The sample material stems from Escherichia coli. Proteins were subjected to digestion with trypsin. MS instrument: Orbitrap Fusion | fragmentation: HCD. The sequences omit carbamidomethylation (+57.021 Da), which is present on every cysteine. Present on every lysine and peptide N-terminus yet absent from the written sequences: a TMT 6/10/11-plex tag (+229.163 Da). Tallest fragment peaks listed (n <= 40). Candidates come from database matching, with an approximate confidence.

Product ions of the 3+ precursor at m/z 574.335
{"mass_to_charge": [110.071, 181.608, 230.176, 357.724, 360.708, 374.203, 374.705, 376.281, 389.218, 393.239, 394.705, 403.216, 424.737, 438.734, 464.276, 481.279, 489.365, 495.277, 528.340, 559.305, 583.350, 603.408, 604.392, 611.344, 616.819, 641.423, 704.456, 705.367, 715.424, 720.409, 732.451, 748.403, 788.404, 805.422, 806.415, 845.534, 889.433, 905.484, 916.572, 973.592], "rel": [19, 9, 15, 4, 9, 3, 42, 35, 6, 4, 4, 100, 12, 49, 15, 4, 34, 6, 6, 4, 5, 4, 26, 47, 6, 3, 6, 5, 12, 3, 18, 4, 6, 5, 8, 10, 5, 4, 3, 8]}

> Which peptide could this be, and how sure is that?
{"YAFHGALQDLK": "99%"}

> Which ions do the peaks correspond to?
{"110.071": "immonium H", "357.724": "y4-H2O^2", "374.705": "b4^2", "376.281": "y1", "393.239": "b1", "403.216": "b5^2", "438.734": "b6^2", "464.276": "b2", "489.365": "y2", "495.277": "b7^2", "559.305": "b8^2", "583.350": "a3", "604.392": "y3", "611.344": "b3", "616.819": "b9^2", "715.424": "y4-NH3", "720.409": "a4", "732.451": "y4", "748.403": "b4", "805.422": "b5", "845.534": "y5", "916.572": "y6", "973.592": "y7"}

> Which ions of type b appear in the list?
b1, b2, b3, b4, b5, b6, b7, b8 and b9.

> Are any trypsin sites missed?
Missed sites: 0.

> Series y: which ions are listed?
y1, y2, y3, y4, y5, y6 and y7.